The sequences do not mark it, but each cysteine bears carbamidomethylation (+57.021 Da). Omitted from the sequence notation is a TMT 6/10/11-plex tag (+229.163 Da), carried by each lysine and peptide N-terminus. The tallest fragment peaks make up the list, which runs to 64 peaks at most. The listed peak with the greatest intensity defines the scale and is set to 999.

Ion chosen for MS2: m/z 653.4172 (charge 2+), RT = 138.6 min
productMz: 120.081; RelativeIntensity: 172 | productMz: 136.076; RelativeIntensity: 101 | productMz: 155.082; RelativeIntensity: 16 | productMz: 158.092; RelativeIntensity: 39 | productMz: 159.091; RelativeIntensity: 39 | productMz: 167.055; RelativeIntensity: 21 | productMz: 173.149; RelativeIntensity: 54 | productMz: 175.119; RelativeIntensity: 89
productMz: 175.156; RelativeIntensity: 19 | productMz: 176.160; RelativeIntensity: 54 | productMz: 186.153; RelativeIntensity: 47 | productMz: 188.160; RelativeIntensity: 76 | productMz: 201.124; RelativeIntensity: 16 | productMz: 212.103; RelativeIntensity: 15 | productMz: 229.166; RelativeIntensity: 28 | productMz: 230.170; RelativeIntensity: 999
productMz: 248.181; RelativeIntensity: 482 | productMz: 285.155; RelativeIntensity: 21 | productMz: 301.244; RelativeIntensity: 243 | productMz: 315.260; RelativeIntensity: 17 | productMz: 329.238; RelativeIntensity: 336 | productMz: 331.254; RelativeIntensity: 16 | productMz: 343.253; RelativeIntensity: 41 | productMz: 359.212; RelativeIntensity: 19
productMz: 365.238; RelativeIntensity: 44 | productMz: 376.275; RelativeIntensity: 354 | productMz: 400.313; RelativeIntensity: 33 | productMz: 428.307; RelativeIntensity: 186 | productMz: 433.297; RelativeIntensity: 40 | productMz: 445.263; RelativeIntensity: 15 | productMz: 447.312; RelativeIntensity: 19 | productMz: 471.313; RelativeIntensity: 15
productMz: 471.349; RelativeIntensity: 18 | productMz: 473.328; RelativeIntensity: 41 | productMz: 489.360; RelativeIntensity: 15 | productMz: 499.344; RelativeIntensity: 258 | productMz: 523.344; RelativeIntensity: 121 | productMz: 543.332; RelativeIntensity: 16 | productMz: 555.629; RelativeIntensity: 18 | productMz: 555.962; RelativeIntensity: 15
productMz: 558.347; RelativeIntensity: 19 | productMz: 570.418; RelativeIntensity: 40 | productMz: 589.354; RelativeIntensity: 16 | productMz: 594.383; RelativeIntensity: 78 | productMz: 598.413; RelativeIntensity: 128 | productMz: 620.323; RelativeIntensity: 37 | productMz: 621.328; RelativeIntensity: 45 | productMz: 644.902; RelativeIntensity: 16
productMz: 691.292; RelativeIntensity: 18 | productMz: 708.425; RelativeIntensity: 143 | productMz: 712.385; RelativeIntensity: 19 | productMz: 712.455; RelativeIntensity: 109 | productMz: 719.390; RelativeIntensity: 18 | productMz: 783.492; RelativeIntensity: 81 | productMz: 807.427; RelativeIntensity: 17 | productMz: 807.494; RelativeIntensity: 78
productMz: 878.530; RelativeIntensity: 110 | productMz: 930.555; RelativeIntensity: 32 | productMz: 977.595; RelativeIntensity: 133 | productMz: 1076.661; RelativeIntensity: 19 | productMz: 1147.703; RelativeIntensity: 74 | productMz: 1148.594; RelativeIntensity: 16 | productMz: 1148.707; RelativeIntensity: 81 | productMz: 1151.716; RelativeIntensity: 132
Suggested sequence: VVAVNAFK 99%
Mods: only the fixed ones; Formula: C56[13C]8H106N12[15N]2O14; Calculated monoisotopic mass: 1304.8222 Da; Precursor error: -1.8 ppm; Share of listed intensity explained: 66%; Cleavages seen: 7 of 7; From protein: C-1-tetrahydrofolate synthase, cytoplasmic (MTHFD1, P11586); Observed mass: 1304.820 Da; Termini: one end was not made by the enzyme
Identified fragments:
productMz: 120.081; RelativeIntensity: 172; label: immonium F | productMz: 136.076; RelativeIntensity: 101; label: unassigned | productMz: 155.082; RelativeIntensity: 16; label: unassigned | productMz: 158.092; RelativeIntensity: 39; label: unassigned | productMz: 159.091; RelativeIntensity: 39; label: unassigned | productMz: 167.055; RelativeIntensity: 21; label: unassigned | productMz: 173.149; RelativeIntensity: 54; label: unassigned | productMz: 175.119; RelativeIntensity: 89; label: unassigned
productMz: 175.156; RelativeIntensity: 19; label: unassigned | productMz: 176.160; RelativeIntensity: 54; label: unassigned | productMz: 186.153; RelativeIntensity: 47; label: unassigned | productMz: 188.160; RelativeIntensity: 76; label: unassigned | productMz: 201.124; RelativeIntensity: 16; label: unassigned | productMz: 212.103; RelativeIntensity: 15; label: unassigned | productMz: 229.166; RelativeIntensity: 28; label: unassigned | productMz: 230.170; RelativeIntensity: 999; label: whole tag
productMz: 248.181; RelativeIntensity: 482; label: unassigned | productMz: 285.155; RelativeIntensity: 21; label: AVN internal | productMz: 301.244; RelativeIntensity: 243; label: a1 | productMz: 315.260; RelativeIntensity: 17; label: unassigned | productMz: 329.238; RelativeIntensity: 336; label: b1 | productMz: 331.254; RelativeIntensity: 16; label: unassigned | productMz: 343.253; RelativeIntensity: 41; label: unassigned | productMz: 359.212; RelativeIntensity: 19; label: unassigned
productMz: 365.238; RelativeIntensity: 44; label: unassigned | productMz: 376.275; RelativeIntensity: 354; label: y1 | productMz: 400.313; RelativeIntensity: 33; label: a2 | productMz: 428.307; RelativeIntensity: 186; label: b2 | productMz: 433.297; RelativeIntensity: 40; label: unassigned | productMz: 445.263; RelativeIntensity: 15; label: unassigned | productMz: 447.312; RelativeIntensity: 19; label: unassigned | productMz: 471.313; RelativeIntensity: 15; label: unassigned
productMz: 471.349; RelativeIntensity: 18; label: a3 | productMz: 473.328; RelativeIntensity: 41; label: unassigned | productMz: 489.360; RelativeIntensity: 15; label: unassigned | productMz: 499.344; RelativeIntensity: 258; label: b3 | productMz: 523.344; RelativeIntensity: 121; label: y2 | productMz: 543.332; RelativeIntensity: 16; label: unassigned | productMz: 555.629; RelativeIntensity: 18; label: unassigned | productMz: 555.962; RelativeIntensity: 15; label: unassigned
productMz: 558.347; RelativeIntensity: 19; label: unassigned | productMz: 570.418; RelativeIntensity: 40; label: a4 | productMz: 589.354; RelativeIntensity: 16; label: unassigned | productMz: 594.383; RelativeIntensity: 78; label: y3 | productMz: 598.413; RelativeIntensity: 128; label: b4 | productMz: 620.323; RelativeIntensity: 37; label: unassigned | productMz: 621.328; RelativeIntensity: 45; label: unassigned | productMz: 644.902; RelativeIntensity: 16; label: precursor-NH3^2
productMz: 691.292; RelativeIntensity: 18; label: unassigned | productMz: 708.425; RelativeIntensity: 143; label: y4 | productMz: 712.385; RelativeIntensity: 19; label: unassigned | productMz: 712.455; RelativeIntensity: 109; label: b5 | productMz: 719.390; RelativeIntensity: 18; label: unassigned | productMz: 783.492; RelativeIntensity: 81; label: b6 | productMz: 807.427; RelativeIntensity: 17; label: unassigned | productMz: 807.494; RelativeIntensity: 78; label: y5
productMz: 878.530; RelativeIntensity: 110; label: y6 | productMz: 930.555; RelativeIntensity: 32; label: b7 | productMz: 977.595; RelativeIntensity: 133; label: y7 | productMz: 1076.661; RelativeIntensity: 19; label: unassigned | productMz: 1147.703; RelativeIntensity: 74; label: unassigned | productMz: 1148.594; RelativeIntensity: 16; label: unassigned | productMz: 1148.707; RelativeIntensity: 81; label: unassigned | productMz: 1151.716; RelativeIntensity: 132; label: unassigned

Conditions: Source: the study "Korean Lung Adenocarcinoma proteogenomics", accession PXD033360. Source organism: Homo sapiens. Recorded for this sample: material: lung tissue; clinical group: never-smoker lung adenocarcinoma without EGFR or ALK alteration; extract: tryptic peptides, high-pH reversed-phase fraction, global proteome; fraction: 2. Protein cleavage by trypsin. MS instrument: Q Exactive | fragmentation: HCD.